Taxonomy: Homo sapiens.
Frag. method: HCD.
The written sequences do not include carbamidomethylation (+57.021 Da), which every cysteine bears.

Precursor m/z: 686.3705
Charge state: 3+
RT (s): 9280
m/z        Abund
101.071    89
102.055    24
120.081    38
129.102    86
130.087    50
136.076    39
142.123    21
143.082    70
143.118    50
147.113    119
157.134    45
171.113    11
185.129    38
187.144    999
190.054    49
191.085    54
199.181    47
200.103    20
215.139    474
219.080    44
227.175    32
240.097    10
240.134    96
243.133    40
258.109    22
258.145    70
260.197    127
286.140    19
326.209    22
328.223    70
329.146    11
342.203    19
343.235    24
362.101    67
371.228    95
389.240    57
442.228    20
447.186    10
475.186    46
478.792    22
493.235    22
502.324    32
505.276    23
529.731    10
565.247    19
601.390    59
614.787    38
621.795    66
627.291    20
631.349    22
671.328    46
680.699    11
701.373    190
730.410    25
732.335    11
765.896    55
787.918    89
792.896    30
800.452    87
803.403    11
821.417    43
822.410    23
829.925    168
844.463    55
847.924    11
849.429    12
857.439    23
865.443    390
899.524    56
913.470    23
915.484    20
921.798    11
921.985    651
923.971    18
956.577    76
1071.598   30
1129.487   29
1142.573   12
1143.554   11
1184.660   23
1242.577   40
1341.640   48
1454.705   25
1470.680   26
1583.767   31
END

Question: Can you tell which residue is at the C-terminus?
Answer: Lysine, i.e. K.

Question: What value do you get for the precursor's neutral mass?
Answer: Evaluating 3 × (m/z − 1.00728) gives 2056.090 Da.

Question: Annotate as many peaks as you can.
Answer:
147.113,y1
260.197,y2
389.240,y3
502.324,y4
601.390,y5
701.373,y12++
765.896,y13++
829.925,y14++
865.443,y15++
921.985,y16++
215.139,b2
328.223,b3
129.102,y1-H2O
130.087,y1-NH3
371.228,y3-H2O
821.417,y14-NH3++
913.470,y16-NH3++
187.144,a2
680.699,parent-NH3+++
157.134,int LA-CO
185.129,int LA
199.181,int LL-CO
200.103,int AQ
227.175,int LL
240.097,int QE-H2O
243.133,int IE
258.109,int QE
286.140,int ADV
329.146,int AQE
342.203,int VIE
442.228,int LAQE
101.071,Imm-Q
102.055,Imm-E

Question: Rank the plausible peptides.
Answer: TLLAQEPREMTADVIELK - firm

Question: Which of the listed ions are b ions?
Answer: b2 and b3.